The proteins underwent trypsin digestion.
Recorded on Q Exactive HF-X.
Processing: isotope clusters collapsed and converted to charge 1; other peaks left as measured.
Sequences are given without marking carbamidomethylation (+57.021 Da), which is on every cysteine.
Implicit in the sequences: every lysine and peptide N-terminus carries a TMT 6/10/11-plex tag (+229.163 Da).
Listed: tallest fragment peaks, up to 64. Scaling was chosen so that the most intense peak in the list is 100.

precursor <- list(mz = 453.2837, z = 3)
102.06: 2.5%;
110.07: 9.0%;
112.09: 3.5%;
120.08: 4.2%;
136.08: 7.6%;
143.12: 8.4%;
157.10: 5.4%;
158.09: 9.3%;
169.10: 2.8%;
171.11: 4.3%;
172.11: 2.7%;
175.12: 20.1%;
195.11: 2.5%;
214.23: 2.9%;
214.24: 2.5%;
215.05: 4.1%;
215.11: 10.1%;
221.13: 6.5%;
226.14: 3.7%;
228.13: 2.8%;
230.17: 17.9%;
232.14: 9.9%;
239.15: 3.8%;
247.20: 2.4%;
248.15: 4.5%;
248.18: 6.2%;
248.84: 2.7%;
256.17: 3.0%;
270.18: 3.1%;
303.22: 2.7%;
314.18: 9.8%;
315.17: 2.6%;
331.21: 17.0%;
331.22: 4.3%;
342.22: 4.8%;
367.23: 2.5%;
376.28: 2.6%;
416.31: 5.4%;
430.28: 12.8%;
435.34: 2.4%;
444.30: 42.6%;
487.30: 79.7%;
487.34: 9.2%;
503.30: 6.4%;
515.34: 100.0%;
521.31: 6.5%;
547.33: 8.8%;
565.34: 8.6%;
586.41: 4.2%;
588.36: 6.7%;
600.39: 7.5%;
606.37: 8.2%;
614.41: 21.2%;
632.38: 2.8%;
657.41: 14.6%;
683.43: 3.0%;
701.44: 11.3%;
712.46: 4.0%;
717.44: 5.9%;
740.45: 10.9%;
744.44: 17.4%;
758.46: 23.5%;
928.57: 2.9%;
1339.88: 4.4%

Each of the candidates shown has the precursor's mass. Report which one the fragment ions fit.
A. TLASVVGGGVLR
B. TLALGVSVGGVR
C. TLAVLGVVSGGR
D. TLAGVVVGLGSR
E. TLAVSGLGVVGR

E; TLAVSGLGVVGR.

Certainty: confident
Peaks accounted for:
175.12 y1
232.14 y2
331.21 y3
430.28 y4
487.30 y5
600.39 y6
657.41 y7
744.44 y8
331.22 b1
444.30 b2
515.34 b3
614.41 b4
701.44 b5
758.46 b6
928.57 b8
158.09 y1-NH3
215.11 y2-NH3
314.18 y3-NH3
683.43 b5-H2O
740.45 b6-H2O
303.22 a1
416.31 a2
487.34 a3
586.41 a4
143.12 internal-AV-CO
157.10 internal-GV
171.11 internal-AV
228.13 internal-GLG
256.17 internal-GVV
315.17 internal-AVSG
112.09 imm(R-NH3)
230.17 whole tag